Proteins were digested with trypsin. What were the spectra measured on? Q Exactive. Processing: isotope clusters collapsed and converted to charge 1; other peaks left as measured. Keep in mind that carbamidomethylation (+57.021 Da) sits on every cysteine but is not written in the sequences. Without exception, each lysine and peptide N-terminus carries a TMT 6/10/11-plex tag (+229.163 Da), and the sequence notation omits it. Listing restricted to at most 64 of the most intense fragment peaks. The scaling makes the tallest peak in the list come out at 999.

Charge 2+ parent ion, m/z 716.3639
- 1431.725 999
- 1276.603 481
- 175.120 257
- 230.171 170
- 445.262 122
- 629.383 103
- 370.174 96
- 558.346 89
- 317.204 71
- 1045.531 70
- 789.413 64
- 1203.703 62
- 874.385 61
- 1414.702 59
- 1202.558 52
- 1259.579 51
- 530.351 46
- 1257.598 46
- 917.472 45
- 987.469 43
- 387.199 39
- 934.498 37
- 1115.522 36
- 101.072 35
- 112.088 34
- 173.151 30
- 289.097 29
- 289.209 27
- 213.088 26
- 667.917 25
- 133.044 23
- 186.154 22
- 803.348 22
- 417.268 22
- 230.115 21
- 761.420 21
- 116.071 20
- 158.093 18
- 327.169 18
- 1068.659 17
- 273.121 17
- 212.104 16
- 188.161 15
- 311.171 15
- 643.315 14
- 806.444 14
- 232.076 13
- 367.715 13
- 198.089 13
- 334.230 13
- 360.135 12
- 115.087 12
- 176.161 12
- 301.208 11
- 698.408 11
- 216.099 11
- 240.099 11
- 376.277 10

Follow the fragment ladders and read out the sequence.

A neutral mass of 1430.713 Da follows from the precursor at m/z 716.3639 with charge 2+.

Series: y; read from: C-terminus; start: water plus a proton (19.018):
y1 175.120: +156.102 = R
y3 387.199: +212.079 = a gap that may be D + P (this step gives no order)
y5 643.315: +256.116 = a gap consistent with Q + Q
y6 803.348: +160.033 = C(+57.02)
y7 874.385: +71.037 = A
y8 987.469: +113.084 = L/I
y9 1115.522: +128.053 = Q
From the final y ion to the full peptide (MH+): 316.20 = S with the terminal +229.16

b series | from N-terminus | start H+ (1.007):
b1 317.204: +316.197 = S with the terminal +229.16
b2 445.262: +128.058 = Q
b3 558.346: +113.084 = L/I
b4 629.383: +71.037 = A
b5 789.413: +160.030 = C(+57.02)
b6 917.472: +128.059 = Q
b7 1045.531: +128.059 = Q
What is left from the last b ion to MH+ less water: 368.18 = an unassigned stretch

Putting the steps together: SQLACQQ[212.079 Da]R. This is not a full sequence. Mass does not tell L from I, so L stands for either.

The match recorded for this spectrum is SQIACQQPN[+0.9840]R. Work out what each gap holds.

212.079 Da is PN[+0.9840], whose residues add up to 212.080.
Whole peptide: calculated 1430.714 Da, measured 1430.713.

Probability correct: 99%
Ions assigned: precursor = 1431.725, y1 = 175.120, cleaved tag = 230.171, b2 = 445.262, b4 = 629.383, y3-NH3 = 370.174, b3 = 558.346, b1 = 317.204, b7 = 1045.531, b5 = 789.413, y7 = 874.385, a3 = 530.351, b6 = 917.472, y8 = 987.469, y3 = 387.199, y9 = 1115.522, immonium Q = 101.072, immonium R-NH3 = 112.088, a1 = 289.209, immonium C(cam) = 133.044, y6 = 803.348, a2 = 417.268, a5 = 761.420, y1-NH3 = 158.093, y2-NH3 = 273.121, y5 = 643.315, ACQ internal = 360.135